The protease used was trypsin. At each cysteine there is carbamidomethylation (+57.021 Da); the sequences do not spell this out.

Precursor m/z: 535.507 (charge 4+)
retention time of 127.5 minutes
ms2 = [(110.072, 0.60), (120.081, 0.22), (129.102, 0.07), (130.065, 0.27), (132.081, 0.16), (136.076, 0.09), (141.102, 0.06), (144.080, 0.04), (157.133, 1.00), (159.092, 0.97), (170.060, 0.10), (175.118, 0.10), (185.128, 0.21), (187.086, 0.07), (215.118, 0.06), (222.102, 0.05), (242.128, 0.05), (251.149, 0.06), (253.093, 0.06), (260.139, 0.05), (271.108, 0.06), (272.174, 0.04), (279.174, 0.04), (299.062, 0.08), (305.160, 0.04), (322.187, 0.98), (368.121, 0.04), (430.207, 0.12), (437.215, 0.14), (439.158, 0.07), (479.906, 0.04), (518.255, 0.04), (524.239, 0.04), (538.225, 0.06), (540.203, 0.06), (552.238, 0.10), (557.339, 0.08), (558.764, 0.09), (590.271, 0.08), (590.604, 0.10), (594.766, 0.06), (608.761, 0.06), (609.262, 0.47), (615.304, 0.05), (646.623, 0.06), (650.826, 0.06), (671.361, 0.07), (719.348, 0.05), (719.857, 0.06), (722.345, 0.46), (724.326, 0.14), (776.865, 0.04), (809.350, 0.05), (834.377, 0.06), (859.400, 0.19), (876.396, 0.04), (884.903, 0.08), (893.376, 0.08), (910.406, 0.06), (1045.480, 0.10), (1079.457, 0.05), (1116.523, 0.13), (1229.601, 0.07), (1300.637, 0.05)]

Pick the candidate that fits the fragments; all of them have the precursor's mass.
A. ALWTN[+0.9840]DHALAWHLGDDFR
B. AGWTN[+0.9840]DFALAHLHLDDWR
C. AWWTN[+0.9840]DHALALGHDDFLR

Choose A, ALWTN[+0.9840]DHALAWHLGDDFR. The counts of b and y ions that match are 24 for A, 1 for B and 3 for C.

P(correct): 0.98
Fragment matches: immonium H 110.07 | immonium F 120.08 | a2+ 157.13 | immonium W 159.09 | y1+ 175.12 | b2+ 185.13 | internal-HL 251.15 | internal-DH 253.09 | y2-NH3+ 305.16 | y2+ 322.19 | internal-N[+0.9840]DH 368.12 | y7++ 430.21 | y3+ 437.22 | internal-N[+0.9840]DHA 439.16 | y12+++ 479.91 | y13+++ 518.26 | y4+ 552.24 | y9++ 558.76 | y15+++ 590.27 | y15+++ M+1 590.60 | y5+ 609.26 | y10++ 615.30 | y11++ 650.83 | y12++ 719.35 | y6+ 722.35 | y13++ 776.87 | y14++ 834.38 | y7+ 859.40 | y15-NH3++ 876.40 | y15++ 884.90 | b8-NH3+ 893.38 | b8+ 910.41 | y8+ 1045.48 | y9+ 1116.52 | y10+ 1229.60 | y11+ 1300.64